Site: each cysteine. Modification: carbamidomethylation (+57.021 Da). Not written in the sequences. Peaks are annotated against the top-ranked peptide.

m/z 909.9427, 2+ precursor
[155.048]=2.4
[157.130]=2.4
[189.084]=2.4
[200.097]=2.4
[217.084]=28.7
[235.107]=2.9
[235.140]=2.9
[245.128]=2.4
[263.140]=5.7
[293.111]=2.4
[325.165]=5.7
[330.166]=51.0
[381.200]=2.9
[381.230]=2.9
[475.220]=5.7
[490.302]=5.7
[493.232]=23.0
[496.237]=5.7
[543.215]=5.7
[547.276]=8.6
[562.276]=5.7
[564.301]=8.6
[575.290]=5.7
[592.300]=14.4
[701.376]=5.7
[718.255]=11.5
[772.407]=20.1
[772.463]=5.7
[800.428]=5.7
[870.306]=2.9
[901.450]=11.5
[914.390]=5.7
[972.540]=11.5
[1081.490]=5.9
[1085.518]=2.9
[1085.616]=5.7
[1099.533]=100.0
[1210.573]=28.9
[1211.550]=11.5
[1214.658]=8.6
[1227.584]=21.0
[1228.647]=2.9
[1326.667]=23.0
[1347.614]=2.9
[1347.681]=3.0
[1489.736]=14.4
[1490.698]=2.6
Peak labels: y4 = 496.237; y9 = 1099.533; y10 +Q = 1227.584; y11 +V = 1326.667; y12 +Y = 1489.736; b2 +SE = 217.084; b3 +I = 330.166; b4 +Y = 493.232; b5 +V = 592.300; b10 = 1210.573; b4-H2O = 475.220; a2 = 189.084; parent-NH3^2+ = 901.450; int FS = 235.107; int YV = 263.140
Candidate: SEIYVQPYETIDFSK - high, 99%
PTMs: none | Molecular formula: C84H123N17O28 | Theoretical neutral mass: 1817.8723 Da | Explained intensity: 65% | Bonds covered: 7 of 14

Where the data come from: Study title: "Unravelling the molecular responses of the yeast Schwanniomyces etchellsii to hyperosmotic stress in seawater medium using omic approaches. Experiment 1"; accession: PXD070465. Conditions of this sample: organism: Schwanniomyces etchellsii; strain: CECT 11406; material: yeast cells. Digested with trypsin. Which instrument? TripleTOF 6600+.